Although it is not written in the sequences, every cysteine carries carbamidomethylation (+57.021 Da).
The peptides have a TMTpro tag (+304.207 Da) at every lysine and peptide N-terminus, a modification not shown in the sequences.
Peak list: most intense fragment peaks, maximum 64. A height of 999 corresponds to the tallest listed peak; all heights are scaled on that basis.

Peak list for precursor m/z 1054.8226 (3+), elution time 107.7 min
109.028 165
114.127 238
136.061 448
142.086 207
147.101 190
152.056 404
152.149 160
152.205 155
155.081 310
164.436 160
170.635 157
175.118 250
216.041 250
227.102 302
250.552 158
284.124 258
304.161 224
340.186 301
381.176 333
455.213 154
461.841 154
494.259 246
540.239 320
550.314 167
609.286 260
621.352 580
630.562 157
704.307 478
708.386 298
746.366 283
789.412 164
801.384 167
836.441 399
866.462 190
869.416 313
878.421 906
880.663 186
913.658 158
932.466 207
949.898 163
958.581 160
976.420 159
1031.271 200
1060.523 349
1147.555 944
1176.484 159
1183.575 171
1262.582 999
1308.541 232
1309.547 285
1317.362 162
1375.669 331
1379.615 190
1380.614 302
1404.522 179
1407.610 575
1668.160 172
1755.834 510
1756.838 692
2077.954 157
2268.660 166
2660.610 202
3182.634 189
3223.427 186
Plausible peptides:
1. GSTASQY[Phospho]DNVPGPELDSGASVEEALER - 0.99
Modifications: phosphorylation on Y7
Formula: C123[13C]7H206N33[15N]2O54P
Cleavages seen: 15 of 26
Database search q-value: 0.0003
Source protein: USP6 N-terminal-like protein (USP6NL, Q92738)
Residues: 545-571
Protein's organism: Homo sapiens
Measured neutral mass: 3161.446 Da
Peak annotations: 1262.582 (y12+), 1147.555 (y11+), 878.421 (y17++), 1756.838 (y17+ isotope), 621.352 (b4+), 1407.610 (b10+), 1755.834 (y17+), 836.441 (b6+), 1060.523 (y10+), 381.176 (internal PGPE), 1375.669 (y13+), 869.416 (y17-H2O++), 155.081 (internal PG), 227.102 (internal PE), 1380.614 (a10+ isotope), 340.186 (internal PEL), 708.386 (b5+), 1309.547 (b9+ isotope), 746.366 (y6+), 609.286 (internal PGPELD), 284.124 (internal GPE), 216.041 (Y(ph) immonium), 175.118 (y1+), 494.259 (internal PGPEL), 1308.541 (b9+), 304.161 (y2+), 932.466 (y8+), 1379.615 (a10+), 550.314 (b3+), 801.384 (y15++), 1176.484 (b8-H2O+), 455.213 (internal PELD)

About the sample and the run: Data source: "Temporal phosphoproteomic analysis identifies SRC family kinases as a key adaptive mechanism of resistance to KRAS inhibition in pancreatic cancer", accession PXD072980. Taxon: Homo sapiens. The proteins had been digested by trypsin. Which instrument and fragmentation? Orbitrap Exploris 480 and HCD.